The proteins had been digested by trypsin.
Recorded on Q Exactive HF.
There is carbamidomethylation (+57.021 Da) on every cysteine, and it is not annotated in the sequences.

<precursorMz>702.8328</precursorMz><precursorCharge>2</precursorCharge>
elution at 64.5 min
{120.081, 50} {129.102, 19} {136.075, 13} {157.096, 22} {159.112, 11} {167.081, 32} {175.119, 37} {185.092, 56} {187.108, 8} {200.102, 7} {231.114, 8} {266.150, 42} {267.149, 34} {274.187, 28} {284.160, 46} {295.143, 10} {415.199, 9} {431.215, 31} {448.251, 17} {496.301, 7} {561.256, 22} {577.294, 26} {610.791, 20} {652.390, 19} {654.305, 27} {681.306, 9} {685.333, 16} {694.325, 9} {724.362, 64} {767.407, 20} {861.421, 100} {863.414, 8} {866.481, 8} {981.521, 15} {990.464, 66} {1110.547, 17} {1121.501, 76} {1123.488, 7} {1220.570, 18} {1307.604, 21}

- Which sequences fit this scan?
  PSVMEHFETATR
Conf.: 99%
Not ruled out: n/a

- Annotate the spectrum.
  y1 175.12; y4 448.25; y5 577.29; y6 724.36; y7 861.42; y7++ 431.22; y8 990.46; y9 1121.50; y9++ 561.26; y10 1220.57; y10++ 610.79; y11 1307.60; y11++ 654.31; b2 185.09; b3 284.16; b4 415.20; b6 681.31; b2-H2O 167.08; b3-H2O 266.15; a2 157.10; parent-NH3++ 694.33; int SV-CO 159.11; int SV 187.11; immonium F 120.08

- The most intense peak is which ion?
  What appears at m/z 861.421 is y7, namely the last 7 residues (HFETATR), charge 1+.